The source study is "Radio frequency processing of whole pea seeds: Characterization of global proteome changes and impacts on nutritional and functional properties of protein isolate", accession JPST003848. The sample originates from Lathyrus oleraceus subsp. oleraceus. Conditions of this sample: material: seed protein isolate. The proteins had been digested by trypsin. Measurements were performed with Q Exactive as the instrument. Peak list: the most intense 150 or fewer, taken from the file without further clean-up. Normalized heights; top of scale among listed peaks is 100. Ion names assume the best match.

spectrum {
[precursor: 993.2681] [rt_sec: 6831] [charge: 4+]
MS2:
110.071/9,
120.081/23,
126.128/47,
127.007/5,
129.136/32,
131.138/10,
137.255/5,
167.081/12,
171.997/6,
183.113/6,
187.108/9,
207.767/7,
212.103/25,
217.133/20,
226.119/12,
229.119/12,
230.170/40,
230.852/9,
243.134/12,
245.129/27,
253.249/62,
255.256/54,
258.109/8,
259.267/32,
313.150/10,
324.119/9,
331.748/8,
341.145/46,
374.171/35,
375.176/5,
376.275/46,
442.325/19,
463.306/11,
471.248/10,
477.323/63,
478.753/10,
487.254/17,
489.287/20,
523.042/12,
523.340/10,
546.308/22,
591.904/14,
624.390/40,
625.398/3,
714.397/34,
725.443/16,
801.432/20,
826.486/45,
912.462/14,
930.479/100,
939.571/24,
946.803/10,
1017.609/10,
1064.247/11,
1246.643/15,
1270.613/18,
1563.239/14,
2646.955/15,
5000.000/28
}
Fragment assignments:
y1 +K[+229.1629]: 376.275
y2 +T: 477.323
y3 +F: 624.390
y4 +T: 725.443
y5 +T: 826.486
y6 +L: 939.571
b3 +[+229.1629]-TGT: 489.287
b4 +G: 546.308
b6 +PA: 714.397
b7 +S: 801.432
b8 +E: 930.479
b11 +PNE: 1270.613
b8-18: 912.462
int SV: 187.108
int PN: 212.103
int PF-28: 217.133
int GPA: 226.119
int LD: 229.119
int EL: 243.134
int PF: 245.129
int GTGP: 313.150
int EPN: 341.145
int EPF: 374.171
int LDEL: 471.248
int PFEL: 487.254
imm F: 120.081
whole tag: 230.170
reporter ion: 126.128
reporter ion: 129.136
reporter ion: 131.138
int EPF 13C: 375.176
y3 13C: 625.398
Putative IDs:
1. [+229.1629]-TGTGPASEPNEPFELFADVDASVLDELLTTFTK[+229.1629] - strong, 90%
Mods: a TMT 6/10/11-plex tag on the N-terminus and a TMT 6/10/11-plex tag on K33
Formula: C173[13C]8H279N37[15N]2O60
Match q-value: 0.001
Protein: CAF17 C-terminal domain-containing protein (KIW84_012080, A0A9D5GW63)
Precursor neutral mass: 3969.043 Da
Stretches of unproven order: T1-T3, P5-A6, P9-E11, P12-L27